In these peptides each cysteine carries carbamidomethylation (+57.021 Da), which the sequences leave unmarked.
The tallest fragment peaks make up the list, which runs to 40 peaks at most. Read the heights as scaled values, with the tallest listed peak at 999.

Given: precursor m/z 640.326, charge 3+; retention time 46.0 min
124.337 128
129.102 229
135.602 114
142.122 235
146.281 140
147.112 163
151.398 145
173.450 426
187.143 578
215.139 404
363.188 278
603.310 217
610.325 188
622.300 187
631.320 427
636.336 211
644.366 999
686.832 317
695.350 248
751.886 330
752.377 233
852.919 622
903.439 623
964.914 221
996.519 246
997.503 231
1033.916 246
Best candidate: LTSDIQGHASHQPAISEK
Chance of being right: 0.99
Not ruled out: none close
Elemental formula: C81H131N25O29
Share of listed intensity explained: 65%
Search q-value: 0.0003
Source protein: Cell division cycle 7-related protein kinase (CDC7, O00311)
Location: 475-492
Species: Homo sapiens
Measured neutral mass: 1917.956 Da
Matched peaks: y1-18 at 129.102, y1 at 147.112, a2 at 187.143, b2 at 215.139, y3 at 363.188, y12^2 at 631.320, y6 at 644.366, b13^2 at 686.832, y13^2 at 695.350, y14^2 at 751.886, y16^2 at 852.919, y17^2 at 903.439, y9 at 996.519

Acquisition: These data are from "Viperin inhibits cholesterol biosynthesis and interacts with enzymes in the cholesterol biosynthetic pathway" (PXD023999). Material from Homo sapiens was analysed. Digestion protease: trypsin. How were the spectra acquired? On Orbitrap Fusion, using HCD.